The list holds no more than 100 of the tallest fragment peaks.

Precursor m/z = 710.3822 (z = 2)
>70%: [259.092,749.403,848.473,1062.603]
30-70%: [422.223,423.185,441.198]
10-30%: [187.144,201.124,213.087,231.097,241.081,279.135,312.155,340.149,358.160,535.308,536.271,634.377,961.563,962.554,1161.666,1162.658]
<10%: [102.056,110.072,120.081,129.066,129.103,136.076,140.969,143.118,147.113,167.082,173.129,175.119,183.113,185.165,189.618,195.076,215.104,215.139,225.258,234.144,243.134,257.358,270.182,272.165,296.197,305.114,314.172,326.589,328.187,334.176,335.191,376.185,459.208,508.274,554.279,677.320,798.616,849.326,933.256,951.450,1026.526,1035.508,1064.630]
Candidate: EEVTLVDVISTSK [99%]
Modifications: none
Theoretical neutral mass: 1418.7504 Da
Mass error: -0.4 ppm
Explained intensity: 73%
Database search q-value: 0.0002
Source protein: Dynein axonemal heavy chain 7 (Dhc36C, A0A6H2EJG3)
Residues: 1112-1124
Protein's organism: Drosophila melanogaster
Precursor neutral mass: 1418.750 Da
What each peak is: 102.056: a(1); 129.103: y(1)-H2O; 147.113: y(1); 173.129: int(VT-CO); 183.113: int(VT-H2O); 187.144: int(TL-CO); 201.124: int(VT); 215.104: int(VD); 215.139: int(TL); 231.097: a(2); 234.144: y(2); 241.081: b(2)-H2O; 259.092: b(2); 314.172: int(VDV); 328.187: int(LVD); 335.191: y(3); 340.149: b(3)-H2O; 358.160: b(3); 422.223: y(4); 441.198: b(4)-H2O; 459.208: b(4); 535.308: y(5); 554.279: b(5)-H2O; 634.377: y(6); 749.403: y(7); 848.473: y(8); 961.563: y(9); 1062.603: y(10); 1161.666: y(11)

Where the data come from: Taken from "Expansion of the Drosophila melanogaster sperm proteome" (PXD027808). The specimen is from Drosophila melanogaster. Sample details: strain: w1118; material: sperm from seminal vesicles; time: 7 days old; medium: cornmeal medium. Enzymatic digestion was performed using trypsin. MS/MS acquired on Q Exactive.